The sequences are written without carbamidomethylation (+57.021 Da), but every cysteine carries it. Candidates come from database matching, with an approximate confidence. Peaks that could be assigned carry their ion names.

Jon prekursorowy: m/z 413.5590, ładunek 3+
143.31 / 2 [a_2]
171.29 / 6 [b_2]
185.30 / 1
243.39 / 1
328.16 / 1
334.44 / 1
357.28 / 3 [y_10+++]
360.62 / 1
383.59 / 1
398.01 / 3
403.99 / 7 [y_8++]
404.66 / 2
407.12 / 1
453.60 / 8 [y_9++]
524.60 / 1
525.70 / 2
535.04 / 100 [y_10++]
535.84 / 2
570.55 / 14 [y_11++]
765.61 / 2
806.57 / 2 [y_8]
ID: VAYVSFGPHAGK[Label:13C(6)] (prob. 90%)
Mods: a heavy SILAC label on K12
Theoretical neutral mass: 1237.6551 Da
Error: +0.1 ppm
Explained intensity: 88%
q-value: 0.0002
Organism: Homo sapiens
Precursor neutral mass: 1237.655 Da
Stretches of unproven order: S5-K12

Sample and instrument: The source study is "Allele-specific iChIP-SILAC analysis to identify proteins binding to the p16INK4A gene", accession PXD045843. The sample was obtained from Homo sapiens. Insertional ChIP (iChIP) was used to identify proteins binding to the p16INK4A gene in the human colon cancer cell line HCT116. A LexA-binding element was knocked into the p16INK4A promoter, a 3xFLAG-tagged LexA DNA-binding domain was expressed, and heavy and light SILAC-labelled cells were mixed, immunoprecipitated with anti-FLAG and analysed by LC-MS/MS. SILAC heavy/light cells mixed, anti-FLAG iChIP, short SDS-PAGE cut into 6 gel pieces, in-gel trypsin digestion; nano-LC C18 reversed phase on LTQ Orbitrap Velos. Proteins were cut into peptides with trypsin. The mass spectrometer used was LTQ Orbitrap Velos, with CID as the fragmentation method. Fragment m/z values are accurate only to about 0.5.